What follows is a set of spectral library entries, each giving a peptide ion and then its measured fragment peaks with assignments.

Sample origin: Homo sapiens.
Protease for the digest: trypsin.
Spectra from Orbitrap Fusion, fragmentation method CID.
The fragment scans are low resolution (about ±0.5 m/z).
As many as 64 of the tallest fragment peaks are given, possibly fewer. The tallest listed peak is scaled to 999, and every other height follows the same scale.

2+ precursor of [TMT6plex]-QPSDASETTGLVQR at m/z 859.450
330.26(129) (a1)
358.19(288) (b1)
359.26(14) (b1 isotope)
515.58(15)
555.74(27)
572.42(20) (y5)
584.45(16)
593.24(47)
657.31(394) (b4)
658.20(32) (b4 isotope)
659.12(15)
673.40(30) (y6)
680.87(17)
728.37(37) (b5)
746.19(14)
774.30(109) (y7)
793.76(14)
794.92(20)
814.32(17)
815.23(43) (b6)
818.71(21)
819.70(19)
823.21(31)
824.02(31)
826.90(32)
827.54(27)
828.19(14)
828.92(43)
832.08(26)
832.90(25)
835.19(25)
836.39(17)
837.35(111)
838.40(96)
841.54(183)
843.83(29)
844.76(15)
850.77(207)
903.42(35) (y8)
944.22(90) (b7)
990.42(75) (y9)
1045.30(20) (b8)
1061.23(492) (y10)
1062.08(130) (y10 isotope)
1146.28(21) (b9)
1176.22(29)
1203.27(28)
1263.35(24) (y12)
1316.50(82) (b11)
1342.50(47) (y13-H2O)
1360.59(999) (y13)
1361.55(187) (y13 isotope)
1362.37(29)
1363.13(14)
1415.68(53) (b12)
1470.77(14)
1471.68(49)
1488.76(22)
1543.81(45) (b13)
1559.80(37)
1560.82(68)
1561.81(60)
1562.84(68)
1563.86(67)
Match confidence: secure, 99%

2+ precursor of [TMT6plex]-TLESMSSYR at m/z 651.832
230.28(173)
287.24(53)
288.24(111)
303.38(84)
321.27(78)
331.25(156) (b1)
376.31(116)
408.35(55)
416.34(68) (a2)
444.37(118) (b2)
452.58(93)
495.38(53)
505.50(67)
512.49(76)
545.39(72) (a3)
565.00(89)
573.39(528) (b3)
574.46(55) (b3 isotope)
587.87(88)
610.62(58)
616.51(246)
618.81(91)
620.07(498)
621.92(60)
625.39(243)
627.80(207)
630.16(657)
634.04(175)
635.61(62)
637.07(316)
640.04(116)
643.11(999)
660.34(189) (b4)
688.38(69)
730.24(522) (y6)
731.42(93) (y6 isotope)
763.34(58) (a5)
773.26(94) (b5-H2O)
791.32(231) (b5)
859.22(210) (y7)
860.39(97)
878.23(208) (b6)
886.36(87)
890.86(54)
898.16(60)
947.60(328)
965.44(270) (b7)
972.58(378) (y8)
1014.26(95)
1015.37(160)
1073.21(193)
1074.51(95)
1100.22(59)
1110.21(146)
1127.21(71)
1128.27(175)
1129.26(65)
1130.30(75)
1144.22(132)
1145.25(508)
1146.24(355)
1147.23(335)
1148.23(391)
1149.29(111)
Match confidence: secure, 99%